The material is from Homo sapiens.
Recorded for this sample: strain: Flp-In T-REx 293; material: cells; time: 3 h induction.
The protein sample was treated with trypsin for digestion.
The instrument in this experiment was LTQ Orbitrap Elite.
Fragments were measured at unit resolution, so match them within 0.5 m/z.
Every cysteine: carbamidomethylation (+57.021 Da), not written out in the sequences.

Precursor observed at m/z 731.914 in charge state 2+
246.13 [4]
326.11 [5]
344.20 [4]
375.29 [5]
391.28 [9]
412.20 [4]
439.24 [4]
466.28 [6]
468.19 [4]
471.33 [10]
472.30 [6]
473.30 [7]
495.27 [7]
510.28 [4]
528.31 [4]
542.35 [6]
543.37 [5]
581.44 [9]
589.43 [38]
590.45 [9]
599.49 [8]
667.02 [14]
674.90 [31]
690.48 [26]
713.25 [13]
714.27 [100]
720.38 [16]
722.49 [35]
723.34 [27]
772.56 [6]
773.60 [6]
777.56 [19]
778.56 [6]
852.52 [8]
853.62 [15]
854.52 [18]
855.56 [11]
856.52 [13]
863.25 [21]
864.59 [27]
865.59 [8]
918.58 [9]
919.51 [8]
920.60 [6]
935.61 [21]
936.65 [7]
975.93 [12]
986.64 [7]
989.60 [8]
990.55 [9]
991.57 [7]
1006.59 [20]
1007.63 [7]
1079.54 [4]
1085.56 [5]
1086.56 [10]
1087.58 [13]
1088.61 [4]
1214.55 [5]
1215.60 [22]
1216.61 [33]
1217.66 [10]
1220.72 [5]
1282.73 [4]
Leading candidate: IETIAASSTPTPIR[Label:13C(6)]
Match probability: 99%
Modifications: a heavy SILAC label on R14
Theoretical neutral mass: 1461.8134 Da
Intensity explained: 39%
Bond coverage: 10 of 13
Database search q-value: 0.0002
Source protein: Arf-GAP with GTPase, ANK repeat and PH domain-containing protein 3 (AGAP3, Q96P47)
Location: 316-329
Precursor neutral mass: 1461.813 Da
Order not fixed by the main ion series: I1-E2, P10-T11, P12-I13
Fragment matches: 326.11 is b(3)-H2O, 344.20 is b(3), 391.28 is y(3), 439.24 is b(4)-H2O, 510.28 is b(5)-H2O, 528.31 is b(5), 581.44 is b(6)-H2O, 589.43 is y(5), 590.45 is y(5) isotope, 599.49 is b(6), 690.48 is y(6), 722.49 is parent-H2O++, 773.60 is b(8), 777.56 is y(7), 778.56 is y(7) isotope, 856.52 is b(9)-H2O, 864.59 is y(8), 865.59 is y(8) isotope, 918.58 is y(9)-NH3, 935.61 is y(9), 936.65 is y(9) isotope, 989.60 is y(10)-NH3, 1006.59 is y(10), 1007.63 is y(10) isotope, 1220.72 is y(12), 1282.73 is b(13)